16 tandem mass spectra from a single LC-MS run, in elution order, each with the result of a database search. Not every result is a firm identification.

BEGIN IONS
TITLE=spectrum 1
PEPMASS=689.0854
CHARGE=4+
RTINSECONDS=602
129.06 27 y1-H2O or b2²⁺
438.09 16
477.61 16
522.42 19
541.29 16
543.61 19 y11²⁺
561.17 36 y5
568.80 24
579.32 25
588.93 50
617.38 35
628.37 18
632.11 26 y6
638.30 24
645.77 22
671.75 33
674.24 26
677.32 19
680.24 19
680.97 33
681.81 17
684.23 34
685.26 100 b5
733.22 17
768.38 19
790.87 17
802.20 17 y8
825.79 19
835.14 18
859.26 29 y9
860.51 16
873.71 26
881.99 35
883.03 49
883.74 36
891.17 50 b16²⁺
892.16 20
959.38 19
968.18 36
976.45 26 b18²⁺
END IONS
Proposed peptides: {"QQQHYGSATEHNTNANIGLGASGNRK": "probable"}
Mods: none; Formula: C112H177N41O41; Calculated monoisotopic mass: 2752.3026 Da; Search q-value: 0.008; Residues the ladder does not order: Q1-Y5, G6-A15, L19-G20, S22-K26

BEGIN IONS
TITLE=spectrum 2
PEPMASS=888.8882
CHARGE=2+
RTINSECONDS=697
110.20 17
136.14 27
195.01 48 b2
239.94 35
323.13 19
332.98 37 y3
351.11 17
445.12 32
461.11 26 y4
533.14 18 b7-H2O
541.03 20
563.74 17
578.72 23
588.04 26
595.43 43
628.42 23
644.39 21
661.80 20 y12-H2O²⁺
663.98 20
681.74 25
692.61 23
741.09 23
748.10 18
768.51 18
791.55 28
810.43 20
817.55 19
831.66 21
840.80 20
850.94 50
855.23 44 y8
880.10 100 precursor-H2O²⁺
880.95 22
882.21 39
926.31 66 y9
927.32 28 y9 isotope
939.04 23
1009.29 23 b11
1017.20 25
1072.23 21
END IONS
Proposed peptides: {"HGGGAGNNWASGYSQGEK": "probable"}
Mods: none; Formula: C74H105N25O27; Calculated monoisotopic mass: 1775.7612 Da; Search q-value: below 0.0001; Residues the ladder does not order: H1-G2, G3-W9, G12-S14, G16-K18

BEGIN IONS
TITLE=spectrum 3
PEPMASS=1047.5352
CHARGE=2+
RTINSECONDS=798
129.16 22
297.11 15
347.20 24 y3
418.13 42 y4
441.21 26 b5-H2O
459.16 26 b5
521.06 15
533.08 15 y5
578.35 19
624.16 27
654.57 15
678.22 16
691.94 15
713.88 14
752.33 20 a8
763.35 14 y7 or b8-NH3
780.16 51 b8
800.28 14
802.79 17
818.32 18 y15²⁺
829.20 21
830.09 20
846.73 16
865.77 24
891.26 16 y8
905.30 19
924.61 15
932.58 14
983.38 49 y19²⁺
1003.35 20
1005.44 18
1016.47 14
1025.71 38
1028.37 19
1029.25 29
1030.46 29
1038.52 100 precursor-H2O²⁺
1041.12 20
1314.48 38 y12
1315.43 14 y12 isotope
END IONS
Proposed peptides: {"KASATPSHPPTQQMVDASIK": "probable"}
Mods: none; Formula: C89H148N26O30S; Calculated monoisotopic mass: 2093.0575 Da; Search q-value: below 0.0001; Residues the ladder does not order: A2-T5, P6-H8, P9-Q12, Q13-V15, S18-K20

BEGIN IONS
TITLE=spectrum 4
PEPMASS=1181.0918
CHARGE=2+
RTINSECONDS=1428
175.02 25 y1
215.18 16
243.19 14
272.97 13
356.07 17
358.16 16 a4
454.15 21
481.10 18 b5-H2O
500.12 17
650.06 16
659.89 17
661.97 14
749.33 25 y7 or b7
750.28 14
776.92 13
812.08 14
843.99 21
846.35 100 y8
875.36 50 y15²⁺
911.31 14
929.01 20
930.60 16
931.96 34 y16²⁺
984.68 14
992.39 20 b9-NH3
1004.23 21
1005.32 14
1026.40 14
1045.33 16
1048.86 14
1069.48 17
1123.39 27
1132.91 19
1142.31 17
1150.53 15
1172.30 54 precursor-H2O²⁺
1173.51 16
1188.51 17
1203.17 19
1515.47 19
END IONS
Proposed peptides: {"DGNVLLHEMQIQHPTASMIAR": "probable"}
Mods: none; Formula: C100H165N31O31S2; Calculated monoisotopic mass: 2360.1729 Da; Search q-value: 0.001; Residues the ladder does not order: D1-L5, H7-H13, P14-A20

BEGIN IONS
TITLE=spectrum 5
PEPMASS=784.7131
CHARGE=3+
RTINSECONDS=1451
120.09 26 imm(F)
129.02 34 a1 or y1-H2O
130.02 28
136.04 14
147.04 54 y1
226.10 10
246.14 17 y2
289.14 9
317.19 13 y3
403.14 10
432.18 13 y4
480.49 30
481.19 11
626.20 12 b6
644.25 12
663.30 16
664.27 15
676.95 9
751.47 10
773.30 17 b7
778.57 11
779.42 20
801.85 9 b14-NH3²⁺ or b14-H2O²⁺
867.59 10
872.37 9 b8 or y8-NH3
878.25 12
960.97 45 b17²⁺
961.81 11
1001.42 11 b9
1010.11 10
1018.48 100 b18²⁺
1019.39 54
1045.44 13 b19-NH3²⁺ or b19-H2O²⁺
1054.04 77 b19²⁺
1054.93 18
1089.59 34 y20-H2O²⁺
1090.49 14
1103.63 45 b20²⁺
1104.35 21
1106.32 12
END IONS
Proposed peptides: {"RGPPFAFVEFEDARDADDAVK": "confident"}
Mods: none; Formula: C105H154N28O34; Calculated monoisotopic mass: 2351.1182 Da; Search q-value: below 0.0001; Residues the ladder does not order: R1-A6, V8-E9, F10-D17

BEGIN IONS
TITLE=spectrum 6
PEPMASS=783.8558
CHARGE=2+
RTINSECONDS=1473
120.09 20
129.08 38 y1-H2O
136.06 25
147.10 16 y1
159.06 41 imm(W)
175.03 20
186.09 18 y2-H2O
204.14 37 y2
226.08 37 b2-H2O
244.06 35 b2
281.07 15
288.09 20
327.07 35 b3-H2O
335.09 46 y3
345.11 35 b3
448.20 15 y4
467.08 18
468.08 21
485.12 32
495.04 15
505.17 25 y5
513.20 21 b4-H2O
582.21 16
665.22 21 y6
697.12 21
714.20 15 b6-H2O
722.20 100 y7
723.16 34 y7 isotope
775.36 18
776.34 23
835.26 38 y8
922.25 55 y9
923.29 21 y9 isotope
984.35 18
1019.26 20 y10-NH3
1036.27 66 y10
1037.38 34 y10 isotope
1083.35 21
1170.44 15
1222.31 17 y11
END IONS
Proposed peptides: {"ENTWNSIGC[Carbamidomethyl]GLMGK": "confident"}
Mods: carbamidomethylation on C9; Formula: C65H103N19O22S2; Calculated monoisotopic mass: 1565.6966 Da; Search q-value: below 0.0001; Residues the ladder does not order: E1-N2

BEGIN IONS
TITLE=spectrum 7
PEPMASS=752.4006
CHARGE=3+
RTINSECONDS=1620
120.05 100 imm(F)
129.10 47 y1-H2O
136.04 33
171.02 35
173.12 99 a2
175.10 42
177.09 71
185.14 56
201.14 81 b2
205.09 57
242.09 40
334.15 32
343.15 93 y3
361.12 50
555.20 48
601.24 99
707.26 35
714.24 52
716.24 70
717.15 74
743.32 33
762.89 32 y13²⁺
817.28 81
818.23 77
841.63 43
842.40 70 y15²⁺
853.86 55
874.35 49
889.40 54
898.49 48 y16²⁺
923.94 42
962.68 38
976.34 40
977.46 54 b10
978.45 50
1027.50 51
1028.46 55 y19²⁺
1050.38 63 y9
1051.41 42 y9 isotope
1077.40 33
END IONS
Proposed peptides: {"VTSTAISAFVNNPLMQHTPVK": "probable"}
Mods: none; Formula: C100H163N27O30S; Calculated monoisotopic mass: 2254.1780 Da; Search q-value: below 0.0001; Residues the ladder does not order: V1-T2, S3-A5, S7-A8, F9-V10, P13-T18, P19-K21

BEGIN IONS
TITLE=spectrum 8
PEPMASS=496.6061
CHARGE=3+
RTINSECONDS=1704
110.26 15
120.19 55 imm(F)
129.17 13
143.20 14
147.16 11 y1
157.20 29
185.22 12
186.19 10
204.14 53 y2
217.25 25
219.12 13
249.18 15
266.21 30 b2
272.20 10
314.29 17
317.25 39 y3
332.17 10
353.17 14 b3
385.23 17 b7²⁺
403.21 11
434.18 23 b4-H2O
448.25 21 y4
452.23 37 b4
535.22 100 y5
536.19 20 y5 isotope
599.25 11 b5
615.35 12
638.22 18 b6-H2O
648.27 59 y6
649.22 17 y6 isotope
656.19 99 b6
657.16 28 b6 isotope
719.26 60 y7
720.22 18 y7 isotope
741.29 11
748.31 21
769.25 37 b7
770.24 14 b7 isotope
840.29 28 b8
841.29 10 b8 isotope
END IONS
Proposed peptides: {"HQSVFGLAISMIGK": "confident"}
Mods: none; Formula: C67H110N18O18S; Calculated monoisotopic mass: 1486.7966 Da; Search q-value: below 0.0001; Residues the ladder does not order: H1-Q2

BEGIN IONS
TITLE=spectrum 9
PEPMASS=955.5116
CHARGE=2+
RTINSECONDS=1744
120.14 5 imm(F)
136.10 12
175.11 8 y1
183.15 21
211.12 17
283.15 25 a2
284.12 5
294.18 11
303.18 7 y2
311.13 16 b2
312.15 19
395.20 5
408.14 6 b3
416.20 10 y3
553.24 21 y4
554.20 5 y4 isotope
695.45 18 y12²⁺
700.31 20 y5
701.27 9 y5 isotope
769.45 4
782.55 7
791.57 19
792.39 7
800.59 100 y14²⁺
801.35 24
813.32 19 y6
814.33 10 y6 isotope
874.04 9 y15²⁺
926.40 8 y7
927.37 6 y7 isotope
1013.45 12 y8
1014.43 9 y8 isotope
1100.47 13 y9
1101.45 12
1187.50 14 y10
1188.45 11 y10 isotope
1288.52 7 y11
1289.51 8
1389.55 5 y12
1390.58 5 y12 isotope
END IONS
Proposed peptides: {"YFPLTTSSSILFHLQR": "confident"}
Mods: none; Formula: C90H136N22O24; Calculated monoisotopic mass: 1909.0098 Da; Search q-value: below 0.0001; Residues the ladder does not order: none

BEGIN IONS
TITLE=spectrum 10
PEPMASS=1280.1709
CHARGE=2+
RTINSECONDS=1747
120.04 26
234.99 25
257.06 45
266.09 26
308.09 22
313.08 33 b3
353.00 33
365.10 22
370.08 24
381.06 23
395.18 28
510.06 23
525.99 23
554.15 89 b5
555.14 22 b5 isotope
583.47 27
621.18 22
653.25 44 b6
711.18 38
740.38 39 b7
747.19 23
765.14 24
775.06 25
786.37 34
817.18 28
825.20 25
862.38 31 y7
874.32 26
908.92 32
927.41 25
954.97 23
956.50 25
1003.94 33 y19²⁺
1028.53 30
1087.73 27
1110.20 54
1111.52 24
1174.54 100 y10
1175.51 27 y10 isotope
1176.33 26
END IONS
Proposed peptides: {"ALQQLVSSGESTALPSQDLM[Oxidation]QIVK": "probable"}
Mods: oxidation on M20; Formula: C109H187N29O39S; Calculated monoisotopic mass: 2558.3262 Da; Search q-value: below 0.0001; Residues the ladder does not order: A1-Q3, Q4-L5, S8-L14, P15-Q17, D18-K24

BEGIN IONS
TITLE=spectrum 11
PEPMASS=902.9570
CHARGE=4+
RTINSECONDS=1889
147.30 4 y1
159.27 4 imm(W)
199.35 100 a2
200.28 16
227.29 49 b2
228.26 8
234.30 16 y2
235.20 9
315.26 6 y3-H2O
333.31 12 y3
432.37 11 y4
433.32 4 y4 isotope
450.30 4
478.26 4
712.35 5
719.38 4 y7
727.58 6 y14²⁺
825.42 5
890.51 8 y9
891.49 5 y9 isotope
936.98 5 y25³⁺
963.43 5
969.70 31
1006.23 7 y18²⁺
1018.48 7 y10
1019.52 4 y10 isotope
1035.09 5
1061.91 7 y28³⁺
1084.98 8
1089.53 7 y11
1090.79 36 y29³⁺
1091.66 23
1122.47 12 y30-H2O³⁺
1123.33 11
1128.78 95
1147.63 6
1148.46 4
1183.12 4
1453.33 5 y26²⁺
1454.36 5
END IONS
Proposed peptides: {"LIISNYPHLSMVDDWLEEHNLAQGNSTVVVSK": "probable"}
Mods: none; Formula: C160H250N42O51S; Calculated monoisotopic mass: 3607.7981 Da; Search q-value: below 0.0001; Residues the ladder does not order: N5-Y6, H8-D14, W15-E18, H19-L21, G24-N25, S26-V28

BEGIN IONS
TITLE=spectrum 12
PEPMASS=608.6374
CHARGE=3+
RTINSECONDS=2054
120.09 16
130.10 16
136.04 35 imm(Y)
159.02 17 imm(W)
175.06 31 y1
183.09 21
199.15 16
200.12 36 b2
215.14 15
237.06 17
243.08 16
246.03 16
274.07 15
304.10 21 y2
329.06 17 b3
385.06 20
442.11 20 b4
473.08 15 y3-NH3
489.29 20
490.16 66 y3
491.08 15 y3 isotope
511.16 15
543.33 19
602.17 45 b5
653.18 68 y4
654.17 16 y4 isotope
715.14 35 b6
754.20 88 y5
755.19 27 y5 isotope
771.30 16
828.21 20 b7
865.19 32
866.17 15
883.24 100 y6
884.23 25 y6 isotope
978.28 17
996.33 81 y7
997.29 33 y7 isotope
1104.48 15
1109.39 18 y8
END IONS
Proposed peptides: {"AQELC[Carbamidomethyl]ILLETYWER": "confident"}
Mods: carbamidomethylation on C5; Formula: C82H126N20O25S; Calculated monoisotopic mass: 1822.8924 Da; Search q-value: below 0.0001; Residues the ladder does not order: A1-Q2

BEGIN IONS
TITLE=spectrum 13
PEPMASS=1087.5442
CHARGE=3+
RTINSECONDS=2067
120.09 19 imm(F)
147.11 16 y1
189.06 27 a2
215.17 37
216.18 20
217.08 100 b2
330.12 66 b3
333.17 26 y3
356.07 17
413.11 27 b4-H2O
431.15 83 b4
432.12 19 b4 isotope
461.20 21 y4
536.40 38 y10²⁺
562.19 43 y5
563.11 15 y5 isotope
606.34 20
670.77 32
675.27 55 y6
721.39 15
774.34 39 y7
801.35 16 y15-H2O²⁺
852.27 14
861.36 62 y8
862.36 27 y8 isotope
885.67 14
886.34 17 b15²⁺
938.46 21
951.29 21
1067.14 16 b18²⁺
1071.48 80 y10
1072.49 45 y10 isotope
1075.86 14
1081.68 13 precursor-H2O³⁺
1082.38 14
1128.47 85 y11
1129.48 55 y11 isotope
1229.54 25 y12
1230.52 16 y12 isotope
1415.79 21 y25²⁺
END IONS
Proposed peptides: {"SELTPEELARQEEEEFNTGPLSVLTQSVK": "confident"}
Mods: none; Formula: C140H226N36O53; Calculated monoisotopic mass: 3259.6096 Da; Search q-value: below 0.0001; Residues the ladder does not order: S1-E2, P5-E15, F16-N17, P20-L21, S27-V28

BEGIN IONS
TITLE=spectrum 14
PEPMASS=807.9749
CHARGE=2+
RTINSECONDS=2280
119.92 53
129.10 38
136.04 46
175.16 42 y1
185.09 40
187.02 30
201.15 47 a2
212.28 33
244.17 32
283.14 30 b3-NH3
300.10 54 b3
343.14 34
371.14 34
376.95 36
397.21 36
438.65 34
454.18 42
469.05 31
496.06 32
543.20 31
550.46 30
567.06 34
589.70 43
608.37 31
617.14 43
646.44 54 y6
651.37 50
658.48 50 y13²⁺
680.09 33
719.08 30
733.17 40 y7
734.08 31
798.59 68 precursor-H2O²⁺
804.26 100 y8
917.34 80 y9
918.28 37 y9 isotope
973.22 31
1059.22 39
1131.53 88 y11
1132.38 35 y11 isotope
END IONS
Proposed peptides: {"LDALATLLASTALSVR": "probable"}
Mods: none; Formula: C71H127N19O23; Calculated monoisotopic mass: 1613.9352 Da; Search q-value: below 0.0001; Residues the ladder does not order: L1-A3, L4-A5, T6-L7, T11-V15

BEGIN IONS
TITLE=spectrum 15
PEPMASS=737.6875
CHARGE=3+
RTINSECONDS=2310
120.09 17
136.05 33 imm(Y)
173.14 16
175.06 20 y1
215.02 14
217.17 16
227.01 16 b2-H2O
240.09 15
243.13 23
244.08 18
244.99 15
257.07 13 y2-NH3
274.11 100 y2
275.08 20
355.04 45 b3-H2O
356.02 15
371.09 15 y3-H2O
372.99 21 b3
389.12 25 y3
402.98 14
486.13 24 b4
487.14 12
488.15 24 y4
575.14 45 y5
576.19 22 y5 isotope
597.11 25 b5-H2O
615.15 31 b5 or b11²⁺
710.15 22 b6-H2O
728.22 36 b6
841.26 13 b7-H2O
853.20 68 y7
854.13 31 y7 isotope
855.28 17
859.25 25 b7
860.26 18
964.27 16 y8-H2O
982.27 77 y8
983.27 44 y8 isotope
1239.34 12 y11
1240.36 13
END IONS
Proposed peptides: {"EDQLEIMLGSLEDYSVDVR": "confident"}
Mods: none; Formula: C94H151N23O36S; Calculated monoisotopic mass: 2210.0413 Da; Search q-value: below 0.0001; Residues the ladder does not order: E1-Q3, E5-I6, G9-L11, D13-Y14

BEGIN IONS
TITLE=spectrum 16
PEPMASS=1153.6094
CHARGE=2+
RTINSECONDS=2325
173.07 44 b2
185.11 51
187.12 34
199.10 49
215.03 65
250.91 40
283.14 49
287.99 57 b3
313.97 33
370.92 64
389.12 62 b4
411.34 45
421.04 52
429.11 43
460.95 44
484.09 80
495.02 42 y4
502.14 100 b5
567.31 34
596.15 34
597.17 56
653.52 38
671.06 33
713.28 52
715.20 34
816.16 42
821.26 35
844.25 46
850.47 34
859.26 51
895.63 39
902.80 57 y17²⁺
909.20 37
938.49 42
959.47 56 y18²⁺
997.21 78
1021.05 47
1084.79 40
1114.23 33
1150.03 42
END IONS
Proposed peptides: {"TADTLLPTTLDADIVTAVNSFK": "possible"}

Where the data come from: Species in the dataset: Drosophila melanogaster and Homo sapiens. Sample conditions: strain: S2. The proteins underwent trypsin digestion. Tandem mass spectra were obtained on Orbitrap Fusion. Fragment masses are of low resolution, good to about 0.5 m/z.